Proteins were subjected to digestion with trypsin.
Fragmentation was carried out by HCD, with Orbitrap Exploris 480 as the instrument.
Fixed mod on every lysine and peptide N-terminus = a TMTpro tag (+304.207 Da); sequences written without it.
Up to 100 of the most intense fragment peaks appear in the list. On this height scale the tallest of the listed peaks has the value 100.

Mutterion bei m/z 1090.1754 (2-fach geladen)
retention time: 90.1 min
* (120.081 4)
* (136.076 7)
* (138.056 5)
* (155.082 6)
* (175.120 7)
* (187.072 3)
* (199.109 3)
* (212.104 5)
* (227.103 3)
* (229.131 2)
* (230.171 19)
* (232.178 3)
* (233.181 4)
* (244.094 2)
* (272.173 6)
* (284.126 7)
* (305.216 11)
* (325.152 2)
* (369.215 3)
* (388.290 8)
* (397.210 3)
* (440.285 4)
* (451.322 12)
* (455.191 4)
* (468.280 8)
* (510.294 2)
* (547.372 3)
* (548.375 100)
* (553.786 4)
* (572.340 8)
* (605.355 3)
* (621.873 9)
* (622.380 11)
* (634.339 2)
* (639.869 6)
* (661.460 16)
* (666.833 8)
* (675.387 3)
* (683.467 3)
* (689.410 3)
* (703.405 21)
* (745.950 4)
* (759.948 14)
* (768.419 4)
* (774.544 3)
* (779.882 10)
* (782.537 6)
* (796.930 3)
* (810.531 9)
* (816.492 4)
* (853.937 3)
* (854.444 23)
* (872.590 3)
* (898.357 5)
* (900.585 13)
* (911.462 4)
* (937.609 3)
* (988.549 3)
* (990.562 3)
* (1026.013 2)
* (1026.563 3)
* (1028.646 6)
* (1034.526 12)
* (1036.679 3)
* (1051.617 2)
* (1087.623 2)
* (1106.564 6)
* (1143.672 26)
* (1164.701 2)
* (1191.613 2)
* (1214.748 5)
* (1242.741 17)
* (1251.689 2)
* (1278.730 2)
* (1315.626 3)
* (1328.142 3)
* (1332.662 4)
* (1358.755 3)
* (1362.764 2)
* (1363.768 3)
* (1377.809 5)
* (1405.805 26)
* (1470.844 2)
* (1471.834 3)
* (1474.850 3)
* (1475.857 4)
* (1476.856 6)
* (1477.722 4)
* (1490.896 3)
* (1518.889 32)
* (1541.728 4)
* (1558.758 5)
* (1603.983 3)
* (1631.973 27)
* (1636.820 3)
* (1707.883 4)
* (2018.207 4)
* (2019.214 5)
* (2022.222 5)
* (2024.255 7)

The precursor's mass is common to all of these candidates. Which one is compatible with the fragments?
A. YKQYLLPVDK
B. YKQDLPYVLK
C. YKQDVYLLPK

Option C. The counts of b and y ions that match are 4 for A, 6 for B and 18 for C.

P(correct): 99%
Assignments:
  548.38 y2
  1518.89 b7
  1631.97 b8
  1405.81 b6
  1143.67 b4
  703.41 b6++
  1242.74 b5
  661.46 y3
  759.95 b7++
  900.59 b2
  451.32 y1
  622.38 b5++ 13C
  305.22 cleaved tag
  621.87 b5++
  468.28 b1
  136.08 Y immonium
  1028.65 b3
  1377.81 a6
  1214.75 a5
  816.49 b8++
  440.29 a1
  1036.68 y6
  1490.90 a7
  937.61 y5
  1603.98 a8
  774.54 y4
  872.59 a2
  244.09 int QD